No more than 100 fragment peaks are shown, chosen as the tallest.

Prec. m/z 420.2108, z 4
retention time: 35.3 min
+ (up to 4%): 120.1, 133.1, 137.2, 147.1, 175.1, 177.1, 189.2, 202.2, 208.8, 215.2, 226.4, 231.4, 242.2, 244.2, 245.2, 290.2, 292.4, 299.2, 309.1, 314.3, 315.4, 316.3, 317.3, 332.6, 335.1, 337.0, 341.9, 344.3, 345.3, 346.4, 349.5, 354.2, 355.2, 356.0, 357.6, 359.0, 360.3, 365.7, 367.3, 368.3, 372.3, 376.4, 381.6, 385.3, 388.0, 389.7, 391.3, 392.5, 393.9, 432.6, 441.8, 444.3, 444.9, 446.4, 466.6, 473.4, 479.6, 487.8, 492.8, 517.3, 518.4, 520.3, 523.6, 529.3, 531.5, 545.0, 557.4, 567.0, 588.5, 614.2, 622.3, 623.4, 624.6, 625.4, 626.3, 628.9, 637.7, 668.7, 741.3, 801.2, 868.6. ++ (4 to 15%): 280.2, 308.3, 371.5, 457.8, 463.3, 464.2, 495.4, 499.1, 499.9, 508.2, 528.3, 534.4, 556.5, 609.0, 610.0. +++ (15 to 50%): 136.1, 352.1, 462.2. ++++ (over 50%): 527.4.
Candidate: C(+57.02)FPGYGM(+15.99)NILKHPK
ID confidence: 99%
Monoisotopic mass: 1676.8167 Da; Error: -1.6 ppm; Explained intensity: 49%; Bonds covered: 4 of 13; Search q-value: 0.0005; Organism: Sus scrofa; Precursor neutral mass: 1676.814 Da
Peak labels: 136.1 is imm(Y); 147.1 is y1+; 308.3 is b2+; 352.1 is y9+++; 457.8 is y12+++; 462.2 is b4+; 463.3 is b4+ isotope; 527.4 is y9++; 609.0 is y10++; 625.4 is b5+

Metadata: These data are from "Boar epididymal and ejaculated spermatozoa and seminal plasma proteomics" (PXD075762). Sample from Sus scrofa domesticus. Sample conditions: strain: Pietrain; material: epididymal spermatozoa; health: mature fertile; fraction: gel band 17; extract: SDS extraction, SDS-PAGE in-gel tryptic digest. Proteins were proteolysed with trypsin. How were the spectra acquired? On LTQ Orbitrap Velos, using CID. Fragment masses are of low resolution, good to about 0.5 m/z.